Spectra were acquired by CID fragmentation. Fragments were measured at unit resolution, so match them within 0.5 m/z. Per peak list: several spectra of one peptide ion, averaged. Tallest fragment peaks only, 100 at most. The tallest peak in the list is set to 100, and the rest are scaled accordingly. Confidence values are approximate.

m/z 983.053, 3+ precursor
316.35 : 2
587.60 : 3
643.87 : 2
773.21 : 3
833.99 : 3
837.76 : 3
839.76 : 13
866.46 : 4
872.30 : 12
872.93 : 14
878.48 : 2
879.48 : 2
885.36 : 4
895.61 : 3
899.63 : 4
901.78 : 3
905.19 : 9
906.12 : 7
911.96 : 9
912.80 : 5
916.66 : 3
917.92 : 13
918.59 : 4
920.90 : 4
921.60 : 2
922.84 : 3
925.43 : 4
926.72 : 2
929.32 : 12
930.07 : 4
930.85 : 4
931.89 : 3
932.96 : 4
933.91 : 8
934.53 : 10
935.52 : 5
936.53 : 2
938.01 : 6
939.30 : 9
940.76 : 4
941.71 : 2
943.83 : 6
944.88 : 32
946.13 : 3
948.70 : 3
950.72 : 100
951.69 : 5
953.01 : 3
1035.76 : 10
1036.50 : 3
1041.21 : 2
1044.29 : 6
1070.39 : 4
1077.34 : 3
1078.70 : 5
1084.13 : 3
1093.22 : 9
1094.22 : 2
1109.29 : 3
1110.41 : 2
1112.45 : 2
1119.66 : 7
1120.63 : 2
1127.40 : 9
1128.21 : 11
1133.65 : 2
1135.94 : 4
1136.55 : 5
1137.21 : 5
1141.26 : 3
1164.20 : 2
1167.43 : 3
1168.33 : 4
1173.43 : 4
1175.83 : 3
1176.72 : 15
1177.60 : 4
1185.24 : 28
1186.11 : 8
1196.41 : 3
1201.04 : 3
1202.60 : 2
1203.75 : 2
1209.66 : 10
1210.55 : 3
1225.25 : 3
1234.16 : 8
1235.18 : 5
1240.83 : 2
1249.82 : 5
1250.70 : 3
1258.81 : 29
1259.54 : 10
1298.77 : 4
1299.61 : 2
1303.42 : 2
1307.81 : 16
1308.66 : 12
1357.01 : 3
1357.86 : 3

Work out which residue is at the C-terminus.
K, that is, lysine.

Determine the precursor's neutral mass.
Applying (m/z − 1.00728) × 3 yields 2946.137 Da.

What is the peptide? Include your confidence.
FSVFDS(ph)DDNS(ph)EEEIENKDLNESPK, 85% / FSVFDS(ph)DDNSEEEIENKDLNES(ph)PK, 10%

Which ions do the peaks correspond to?
  872.30 y21(3+) or y15-98(2+)
  905.19 y22(3+)
  911.96 y15-18(2+)
  920.90 y15(2+)
  929.32 y16-98(2+)
  950.72 parent-98(3+)
  1035.76 y17(2+)
  1093.22 y18(2+)
  1127.40 y19-98(2+)
  1173.43 y10
  1176.72 y19(2+)
  1185.24 y20-98(2+)
  1234.16 y20(2+)
  1258.81 y21-98(2+)
  1303.42 b22-98(2+)
  1307.81 y21(2+)

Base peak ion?
Assignment for m/z 950.72: parent-98(3+), i.e. the whole peptide after loss of phosphoric acid.

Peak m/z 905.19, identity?
Assignment for m/z 905.19: y22(3+), i.e. the last 22 residues (VFDSDDNSEEEIENKDLNESPK), charge 3+.

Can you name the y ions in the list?
y10, y15, y17, y18, y19, y20, y21 and y22.